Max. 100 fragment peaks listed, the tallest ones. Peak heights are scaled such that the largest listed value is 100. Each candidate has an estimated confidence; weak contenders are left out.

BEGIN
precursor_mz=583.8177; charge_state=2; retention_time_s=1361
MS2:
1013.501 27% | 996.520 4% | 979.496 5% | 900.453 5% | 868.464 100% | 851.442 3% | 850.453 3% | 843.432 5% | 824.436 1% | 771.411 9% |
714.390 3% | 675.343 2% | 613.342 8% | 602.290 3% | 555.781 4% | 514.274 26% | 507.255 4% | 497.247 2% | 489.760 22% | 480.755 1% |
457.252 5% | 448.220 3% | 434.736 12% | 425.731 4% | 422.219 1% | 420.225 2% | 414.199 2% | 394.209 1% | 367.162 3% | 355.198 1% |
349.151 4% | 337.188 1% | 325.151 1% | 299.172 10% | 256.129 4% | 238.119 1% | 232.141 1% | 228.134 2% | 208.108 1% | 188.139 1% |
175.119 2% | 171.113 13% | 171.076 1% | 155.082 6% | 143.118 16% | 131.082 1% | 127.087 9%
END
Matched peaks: 868.464 y9, 514.274 y5, 489.760 y10-18(2+), 143.118 a2, 171.113 b2, 434.736 y9(2+), 299.172 b3, 771.411 y8, 127.087 internal PG-28, 613.342 y6, 155.082 internal PG, 979.496 y10-17, 457.252 y4, 425.731 y9-18(2+), 256.129 internal PGT, 996.520 y10, 714.390 y7, 851.442 y9-17, 850.453 y9-18, 228.134 internal VQ, 175.119 y1, 497.247 y5-17, 232.141 y2, 238.119 internal PGT-18, 355.198 internal PGTV
Best match: AVQPGTVGPQGR
Assignment confidence: 99%
Modified residues: none | Matched intensity: 79% | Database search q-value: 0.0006 | Protein match: Collagen alpha-2(IV) chain (COL4A2, P08572) | Taxon: Homo sapiens | Cleavage: one end was not made by the enzyme | Order taken from the database: A1-V2, P9-Q10

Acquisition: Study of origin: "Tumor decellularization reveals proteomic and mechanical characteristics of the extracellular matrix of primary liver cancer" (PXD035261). Organism: Homo sapiens. The study characterizes the extracellular matrix of primary liver cancers (hepatocellular carcinoma and cholangiocarcinoma) by decellularizing tumor and adjacent liver tissue and profiling the matrix proteome, alongside mechanical testing. Tumor and adjacent non-tumor matrix scaffolds from patients were analyzed by label-free proteomics, some with repeat injections. Enzymatic digestion was performed using trypsin. Peptides were fragmented with HCD and the spectra were recorded on Orbitrap Fusion Lumos.